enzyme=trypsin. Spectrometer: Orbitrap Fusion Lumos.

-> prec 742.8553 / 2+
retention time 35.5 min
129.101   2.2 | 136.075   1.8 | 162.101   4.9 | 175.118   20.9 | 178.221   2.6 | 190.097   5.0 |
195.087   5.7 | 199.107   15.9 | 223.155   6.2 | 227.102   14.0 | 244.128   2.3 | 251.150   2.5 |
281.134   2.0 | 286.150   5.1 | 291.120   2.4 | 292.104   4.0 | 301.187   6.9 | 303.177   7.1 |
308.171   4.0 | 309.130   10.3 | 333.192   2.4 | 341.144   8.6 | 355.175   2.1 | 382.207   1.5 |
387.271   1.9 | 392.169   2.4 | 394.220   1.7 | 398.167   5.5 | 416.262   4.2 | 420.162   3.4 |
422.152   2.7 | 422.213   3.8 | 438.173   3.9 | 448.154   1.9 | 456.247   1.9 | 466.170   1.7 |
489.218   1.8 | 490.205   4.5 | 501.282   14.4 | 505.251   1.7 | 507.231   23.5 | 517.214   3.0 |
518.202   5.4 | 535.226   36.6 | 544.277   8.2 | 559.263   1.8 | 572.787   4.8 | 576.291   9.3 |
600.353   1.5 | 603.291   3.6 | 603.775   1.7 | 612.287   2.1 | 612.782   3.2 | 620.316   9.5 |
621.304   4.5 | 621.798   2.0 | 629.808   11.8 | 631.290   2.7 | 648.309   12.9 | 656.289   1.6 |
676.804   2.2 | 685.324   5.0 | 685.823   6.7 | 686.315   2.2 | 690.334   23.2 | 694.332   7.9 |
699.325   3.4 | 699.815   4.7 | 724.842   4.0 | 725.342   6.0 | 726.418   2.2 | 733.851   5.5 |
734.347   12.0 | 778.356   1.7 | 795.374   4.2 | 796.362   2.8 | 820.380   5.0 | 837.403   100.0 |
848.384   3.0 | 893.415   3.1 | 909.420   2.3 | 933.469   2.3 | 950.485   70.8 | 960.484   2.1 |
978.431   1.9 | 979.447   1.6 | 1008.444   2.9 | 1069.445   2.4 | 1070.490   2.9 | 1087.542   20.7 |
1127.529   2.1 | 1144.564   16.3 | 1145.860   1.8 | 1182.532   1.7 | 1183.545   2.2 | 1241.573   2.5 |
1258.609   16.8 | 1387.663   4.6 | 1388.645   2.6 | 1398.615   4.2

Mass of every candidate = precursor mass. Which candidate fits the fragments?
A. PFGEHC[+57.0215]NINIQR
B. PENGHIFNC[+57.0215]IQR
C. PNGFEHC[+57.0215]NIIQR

The answer is B, PENGHIFNC[+57.0215]IQR. b and y ion matches: 9 for A, 24 for B and 8 for C.

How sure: 99%
Marked peaks: y6+ at 837.403, y7+ at 950.485, b5+ at 535.226, a5+ at 507.231, y5+ at 690.334, y1+ at 175.118, y8+ at 1087.542, y10+ at 1258.609, y9+ at 1144.564, a2+ at 199.107, b2+ at 227.102, b6+ at 648.309, p-NH3++ at 734.347, y10++ at 629.808, int(NGH) at 309.130, a6+ at 620.316, y4+ at 576.291, b3+ at 341.144, y8++ at 544.277, y11++ at 694.332, y2+ at 303.177, y11-NH3++ at 685.823, int(HI-CO) at 223.155, int(GH) at 195.087, b4+ at 398.167, p-H2O++ at 733.851, b5-NH3+ at 518.202, y2-NH3+ at 286.150, y11-H2O++ at 685.324, y6-NH3+ at 820.380, y9++ at 572.787, y11+ at 1387.663, y3+ at 416.262, b7+ at 795.374, int(GHI) at 308.171, int(ENGH) at 438.173, int(NGHI) at 422.213, b5-H2O+ at 517.214, int(FNC[+57.0215]) at 422.152, int(HI) at 251.150, y10-NH3+ at 1241.573, b9+ at 1069.445, b8+ at 909.420, b10+ iso1 at 1183.545, y9-NH3+ at 1127.529, y4-NH3+ at 559.263, b10+ at 1182.532, b7-NH3+ at 778.356